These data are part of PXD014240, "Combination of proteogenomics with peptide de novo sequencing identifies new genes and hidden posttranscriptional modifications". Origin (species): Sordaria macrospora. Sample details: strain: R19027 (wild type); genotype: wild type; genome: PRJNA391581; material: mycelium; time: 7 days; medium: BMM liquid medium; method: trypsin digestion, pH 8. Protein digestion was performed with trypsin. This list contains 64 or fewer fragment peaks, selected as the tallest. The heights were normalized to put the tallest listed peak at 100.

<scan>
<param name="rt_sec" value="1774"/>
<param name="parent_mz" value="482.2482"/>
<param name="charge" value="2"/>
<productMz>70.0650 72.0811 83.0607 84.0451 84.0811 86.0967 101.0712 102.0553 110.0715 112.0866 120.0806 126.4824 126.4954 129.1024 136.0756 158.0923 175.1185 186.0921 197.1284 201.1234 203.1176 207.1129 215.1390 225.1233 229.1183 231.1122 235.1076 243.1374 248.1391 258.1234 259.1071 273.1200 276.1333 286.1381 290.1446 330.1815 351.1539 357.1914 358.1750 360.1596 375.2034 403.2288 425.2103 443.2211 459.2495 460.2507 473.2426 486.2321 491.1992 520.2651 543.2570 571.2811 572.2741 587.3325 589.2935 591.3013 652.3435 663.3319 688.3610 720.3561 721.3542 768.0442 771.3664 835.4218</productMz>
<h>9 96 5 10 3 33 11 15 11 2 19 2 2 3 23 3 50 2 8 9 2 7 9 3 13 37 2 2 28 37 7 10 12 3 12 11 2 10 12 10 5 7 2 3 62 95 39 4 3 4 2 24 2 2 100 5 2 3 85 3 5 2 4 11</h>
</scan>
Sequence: QFVEGLDR
Chance of being right: 0.99
Mods: none | Elemental formula: C42H66N12O14 | Calculated monoisotopic mass: 962.4821 Da | Precursor error: -0.3 ppm | Share of listed intensity explained: 76% | Protein match: Meiotically up-regulated gene 190 protein (SMACR_06218, A0A8S8ZMV7) | Position in protein: 26-33 | Organism: Sordaria macrospora | Neutral mass: 962.482 Da | Residues whose order the peaks leave open: none
Labelled peaks: 72.0811 = imm(V); 84.0451 = imm(E-H2O); 86.0967 = imm(L/I); 101.0712 = a1+; 102.0553 = imm(E); 112.0866 = imm(R-NH3); 120.0806 = imm(F); 158.0923 = y1-NH3+; 175.1185 = y1+; 201.1234 = int(VE-CO); 229.1183 = int(VE); 248.1391 = a2+; 258.1234 = b2-H2O+; 259.1071 = b2-NH3+; 273.1200 = y2-NH3+; 276.1333 = b2+; 286.1381 = int(VEG); 290.1446 = y2+; 357.1914 = b3-H2O+; 358.1750 = b3-NH3+; 375.2034 = b3+; 403.2288 = y3+; 443.2211 = y4-NH3+; 460.2507 = y4+; 473.2426 = p-H2O++; 486.2321 = b4-H2O+; 543.2570 = b5-H2O+; 571.2811 = y5-H2O+; 589.2935 = y5+; 688.3610 = y6+; 771.3664 = b7-H2O+; 835.4218 = y7+